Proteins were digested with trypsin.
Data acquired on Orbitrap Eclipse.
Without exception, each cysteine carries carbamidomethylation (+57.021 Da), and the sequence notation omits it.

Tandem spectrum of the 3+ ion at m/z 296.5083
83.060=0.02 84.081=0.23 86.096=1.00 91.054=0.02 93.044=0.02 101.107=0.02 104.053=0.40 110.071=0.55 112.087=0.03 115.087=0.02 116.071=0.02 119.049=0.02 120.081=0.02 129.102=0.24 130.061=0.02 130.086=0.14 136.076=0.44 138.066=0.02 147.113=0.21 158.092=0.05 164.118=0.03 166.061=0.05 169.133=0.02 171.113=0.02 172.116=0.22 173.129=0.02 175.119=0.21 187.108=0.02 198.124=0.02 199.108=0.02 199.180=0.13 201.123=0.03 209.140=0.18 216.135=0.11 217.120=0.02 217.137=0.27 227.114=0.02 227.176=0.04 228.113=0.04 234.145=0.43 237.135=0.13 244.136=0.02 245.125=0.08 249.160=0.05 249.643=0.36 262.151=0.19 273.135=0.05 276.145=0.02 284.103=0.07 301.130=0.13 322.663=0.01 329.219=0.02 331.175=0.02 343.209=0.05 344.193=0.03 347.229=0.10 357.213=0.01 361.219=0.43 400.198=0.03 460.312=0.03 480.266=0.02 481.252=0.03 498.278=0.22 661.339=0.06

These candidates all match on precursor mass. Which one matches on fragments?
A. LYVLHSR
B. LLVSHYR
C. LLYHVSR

C
Matched ions (b and y): 2 for A, 4 for B and 8 for C.

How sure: 0.99
Fragment ions:
ion	m/z
L/I immonium	86.096
H immonium	110.071
R-NH3 immonium	112.087
Y immonium	136.076
y1-NH3	158.092
y1	175.119
int(VS)	187.108
a2	199.180
int(HV-CO)	209.140
b2	227.176
int(HV)	237.135
y2-NH3	245.125
y4²⁺	249.643
y2	262.151
int(YH-CO)	273.135
int(YH)	301.130
y5-NH3²⁺	322.663
y5²⁺	331.175
y3-H2O	343.209
y3-NH3	344.193
y3	361.219
int(YHV)	400.198
y4-H2O	480.266
y4-NH3	481.252
y4	498.278
y5	661.339